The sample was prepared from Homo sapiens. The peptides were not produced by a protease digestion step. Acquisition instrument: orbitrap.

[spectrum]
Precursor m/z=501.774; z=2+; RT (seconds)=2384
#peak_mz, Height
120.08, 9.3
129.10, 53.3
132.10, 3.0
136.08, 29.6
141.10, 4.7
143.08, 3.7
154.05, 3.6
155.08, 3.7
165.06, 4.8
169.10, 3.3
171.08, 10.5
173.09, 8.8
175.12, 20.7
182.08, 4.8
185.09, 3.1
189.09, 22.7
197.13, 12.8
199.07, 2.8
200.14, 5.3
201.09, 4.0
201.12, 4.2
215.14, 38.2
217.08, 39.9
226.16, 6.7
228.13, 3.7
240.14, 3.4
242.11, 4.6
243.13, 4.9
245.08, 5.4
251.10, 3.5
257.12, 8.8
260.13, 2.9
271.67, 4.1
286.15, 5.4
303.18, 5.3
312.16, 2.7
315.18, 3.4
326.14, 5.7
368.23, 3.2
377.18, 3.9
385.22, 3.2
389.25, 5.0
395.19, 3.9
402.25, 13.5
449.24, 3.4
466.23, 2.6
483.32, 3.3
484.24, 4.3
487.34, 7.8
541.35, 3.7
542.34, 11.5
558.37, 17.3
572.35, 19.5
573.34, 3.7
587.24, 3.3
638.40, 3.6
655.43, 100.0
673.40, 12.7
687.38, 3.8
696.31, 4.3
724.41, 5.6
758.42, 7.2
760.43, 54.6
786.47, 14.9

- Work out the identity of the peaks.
  y1 +L = 132.10, y4 +AKR = 487.34, y5 +A = 558.37, y6 +P = 655.43, y7 +M = 786.47, b2 +SE = 217.08, y5-NH3 = 541.35, y6-NH3 = 638.40, y7-NH3++ = 385.22, b2-H2O = 199.07, a2 = 189.09, int. PAA = 240.14, int. PAAK = 368.23

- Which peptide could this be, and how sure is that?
  * SEMPAAKRL (confidence 99%)